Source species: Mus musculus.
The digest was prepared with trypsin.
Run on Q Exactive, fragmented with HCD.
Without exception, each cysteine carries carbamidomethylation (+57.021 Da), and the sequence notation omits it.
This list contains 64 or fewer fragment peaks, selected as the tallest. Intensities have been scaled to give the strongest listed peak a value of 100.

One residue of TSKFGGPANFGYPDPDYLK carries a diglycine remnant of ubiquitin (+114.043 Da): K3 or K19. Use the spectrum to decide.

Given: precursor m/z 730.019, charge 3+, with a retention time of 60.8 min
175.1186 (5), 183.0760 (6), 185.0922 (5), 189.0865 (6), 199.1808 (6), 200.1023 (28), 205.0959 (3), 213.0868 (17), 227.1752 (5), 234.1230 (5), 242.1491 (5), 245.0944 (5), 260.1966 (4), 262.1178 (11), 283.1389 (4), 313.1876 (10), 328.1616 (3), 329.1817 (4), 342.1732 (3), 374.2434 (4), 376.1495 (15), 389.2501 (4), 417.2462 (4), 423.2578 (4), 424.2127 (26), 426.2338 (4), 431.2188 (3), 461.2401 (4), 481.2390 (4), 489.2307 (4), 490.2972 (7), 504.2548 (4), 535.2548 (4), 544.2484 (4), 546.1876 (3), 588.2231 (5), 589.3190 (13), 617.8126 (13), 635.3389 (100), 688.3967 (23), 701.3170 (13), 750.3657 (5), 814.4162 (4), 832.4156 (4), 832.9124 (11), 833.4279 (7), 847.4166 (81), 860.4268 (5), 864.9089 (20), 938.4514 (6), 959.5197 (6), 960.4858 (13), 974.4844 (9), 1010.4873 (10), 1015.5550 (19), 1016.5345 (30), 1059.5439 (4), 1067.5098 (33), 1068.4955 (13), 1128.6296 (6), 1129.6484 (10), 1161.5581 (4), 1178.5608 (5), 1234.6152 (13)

Fits K3, not K19: y5 at 635.3389, y7 at 847.4166 and y9 at 1067.5098. Result: site K3, TSK[GG]FGGPANFGYPDPDYLK.

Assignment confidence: firm
Peaks accounted for: 260.20 -> y2, 423.26 -> y3, 635.34 -> y5, 750.37 -> y6, 847.42 -> y7, 424.21 -> y7++, 1010.49 -> y8, 1067.51 -> y9, 189.09 -> b2, 431.22 -> b3, 860.43 -> b8, 1178.56 -> b11, 185.09 -> int PD-CO, 205.10 -> int FG, 213.09 -> int PD, 234.12 -> int NF-CO, 262.12 -> int NF, 283.14 -> int PAN, 376.15 -> int YPD, 489.23 -> int PDYL, 504.25 -> int K[GG]FGG, 701.32 -> int PDPDYL